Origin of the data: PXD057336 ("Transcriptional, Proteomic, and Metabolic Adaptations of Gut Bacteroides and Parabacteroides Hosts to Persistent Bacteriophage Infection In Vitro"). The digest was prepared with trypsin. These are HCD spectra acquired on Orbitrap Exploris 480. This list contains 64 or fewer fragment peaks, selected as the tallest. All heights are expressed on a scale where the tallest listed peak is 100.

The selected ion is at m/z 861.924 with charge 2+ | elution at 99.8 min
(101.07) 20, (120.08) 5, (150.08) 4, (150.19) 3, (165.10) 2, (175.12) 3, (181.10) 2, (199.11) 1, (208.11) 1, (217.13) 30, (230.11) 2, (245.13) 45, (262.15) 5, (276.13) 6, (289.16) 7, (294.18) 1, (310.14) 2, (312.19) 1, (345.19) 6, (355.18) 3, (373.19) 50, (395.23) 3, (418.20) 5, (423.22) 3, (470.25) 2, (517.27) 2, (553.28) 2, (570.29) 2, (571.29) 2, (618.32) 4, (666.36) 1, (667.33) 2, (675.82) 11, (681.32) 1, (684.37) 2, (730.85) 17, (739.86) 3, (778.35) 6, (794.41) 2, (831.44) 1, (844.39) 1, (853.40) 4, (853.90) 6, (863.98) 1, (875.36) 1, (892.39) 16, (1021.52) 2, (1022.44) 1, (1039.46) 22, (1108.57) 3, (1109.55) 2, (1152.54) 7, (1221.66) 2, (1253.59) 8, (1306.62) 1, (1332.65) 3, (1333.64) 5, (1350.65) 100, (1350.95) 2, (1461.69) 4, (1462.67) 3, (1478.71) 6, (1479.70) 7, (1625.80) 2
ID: PFQPTLFNC[Carbamidomethyl]TVENR [90%]
Formula: C76H115N21O23S
Calculated mass: 1721.8195 Da
Share of listed intensity explained: 87%
Measured neutral mass: 1721.833 Da
Specificity: one end was not made by the enzyme
Order not fixed by the main ion series: P1-F2
Peak annotations:
m/z 1350.65: y11
m/z 373.19: b3
m/z 245.13: b2
m/z 217.13: a2
m/z 1039.46: y8
m/z 101.07: imm(Q)
m/z 730.85: y12-H2O²⁺
m/z 892.39: y7
m/z 675.82: y11²⁺
m/z 1253.59: y10
m/z 289.16: y2
m/z 1152.54: y9
m/z 1479.70: y12 13C
m/z 345.19: a3
m/z 1478.71: y12
m/z 778.35: y6
m/z 853.90: parent-NH3²⁺ 13C
m/z 276.13: FQ internal
m/z 120.08: imm(F)
m/z 418.20: y3
m/z 853.40: parent-NH3²⁺
m/z 618.32: y5
m/z 1461.69: y12-NH3
m/z 175.12: y1
m/z 739.86: y12²⁺
m/z 355.18: b3-H2O
m/z 684.37: b6
m/z 517.27: y4
m/z 571.29: b5
m/z 553.28: b5-H2O
m/z 181.10: PT-H2O internal
m/z 666.36: b6-H2O
m/z 831.44: b7
m/z 199.11: PT internal
m/z 294.18: PTL-H2O internal
m/z 312.19: PTL internal
m/z 875.36: y7-NH3